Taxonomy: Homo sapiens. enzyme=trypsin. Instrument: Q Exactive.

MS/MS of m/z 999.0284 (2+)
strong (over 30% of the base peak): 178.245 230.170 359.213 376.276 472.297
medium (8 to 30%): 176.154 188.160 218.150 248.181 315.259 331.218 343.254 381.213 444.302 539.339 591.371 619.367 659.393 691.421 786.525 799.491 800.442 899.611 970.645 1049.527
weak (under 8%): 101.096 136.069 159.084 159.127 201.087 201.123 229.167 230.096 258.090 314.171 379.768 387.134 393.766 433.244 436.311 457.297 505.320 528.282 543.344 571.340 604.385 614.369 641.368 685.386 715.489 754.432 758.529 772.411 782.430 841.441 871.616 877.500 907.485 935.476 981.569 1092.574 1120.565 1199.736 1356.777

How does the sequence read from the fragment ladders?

A precursor at m/z 999.0284 with charge 2+ means a neutral mass of 1996.042 Da.

In the y series, reading runs from the C-terminus and begins at water plus a proton (19.018):
y1 376.276: +357.258 = K(+229.16)
y2 505.320: +129.044 = E
y3 604.385: +99.065 = V
y4 691.421: +87.036 = S
y5 877.500: +186.079 = W
Last y ion to MH+: 1119.55 = a stretch that the mass alone does not identify

b fragments, read from the N-terminus, starting with one proton (1.007):
b1 343.254: +342.247 = L/I with the terminal +229.16
b2 457.297: +114.043 = N
b3 571.340: +114.043 = N
b(n) 685.386: +114.046 = a gap consistent with N, or G + G
b(n) 772.411: +87.025 = S
b(n) 935.476: +163.065 = Y
b(n) 1049.527: +114.051 = N
b(n) 1120.565: +71.038 = A

Putting the steps together: (tmt)-LNN<gap 114.046>SYNAWSVEK(tmt). This is not a full sequence. L stands for leucine or isoleucine, which have the same mass.

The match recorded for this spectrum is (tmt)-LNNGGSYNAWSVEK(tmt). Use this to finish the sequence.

114.046 Da is GG, whose residues add up to 114.043.
Total: 1996.042 Da calculated, 1996.042 Da from the precursor.

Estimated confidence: 0.99
Identified fragments:
230.170  tag ion
376.276  y(1)
343.254  b(1)
315.259  a(1)
1049.527  b(8)
691.421  y(4)
457.297  b(2)
505.320  y(2)
685.386  b(5)
907.485  a(7)
604.385  y(3)
772.411  b(6)
935.476  b(7)
543.344  a(3)
571.340  b(3)
877.500  y(5)
1120.565  b(9)